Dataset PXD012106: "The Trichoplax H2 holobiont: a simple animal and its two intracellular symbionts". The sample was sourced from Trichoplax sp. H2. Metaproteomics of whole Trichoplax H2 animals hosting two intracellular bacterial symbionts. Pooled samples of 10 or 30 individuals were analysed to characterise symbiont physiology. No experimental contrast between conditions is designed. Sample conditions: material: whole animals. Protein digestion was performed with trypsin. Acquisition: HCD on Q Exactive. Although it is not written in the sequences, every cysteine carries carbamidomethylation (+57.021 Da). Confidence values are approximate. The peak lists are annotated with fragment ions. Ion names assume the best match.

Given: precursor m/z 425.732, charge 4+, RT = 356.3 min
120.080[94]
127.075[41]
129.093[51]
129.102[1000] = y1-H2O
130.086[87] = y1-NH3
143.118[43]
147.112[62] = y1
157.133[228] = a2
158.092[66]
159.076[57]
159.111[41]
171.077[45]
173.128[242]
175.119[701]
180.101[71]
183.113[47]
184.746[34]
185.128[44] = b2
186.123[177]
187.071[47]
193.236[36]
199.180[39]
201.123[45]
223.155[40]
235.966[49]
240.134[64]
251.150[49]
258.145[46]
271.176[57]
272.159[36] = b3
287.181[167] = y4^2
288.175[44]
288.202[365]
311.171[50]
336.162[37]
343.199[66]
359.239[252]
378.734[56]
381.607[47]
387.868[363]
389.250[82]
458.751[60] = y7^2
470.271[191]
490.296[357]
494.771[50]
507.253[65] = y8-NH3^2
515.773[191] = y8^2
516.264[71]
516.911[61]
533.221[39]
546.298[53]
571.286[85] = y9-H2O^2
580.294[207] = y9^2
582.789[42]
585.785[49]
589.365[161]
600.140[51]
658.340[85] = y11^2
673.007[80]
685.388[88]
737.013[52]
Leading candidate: LASIGVENVEDNRRK
Certainty: 0.99
Modified residues: none
Theoretical neutral mass: 1698.9013 Da
Intensity explained: 32%
Neutral mass: 1698.899 Da
Residues the ladder does not order: L1-A2, G5-V6, V9-D11, N12-R14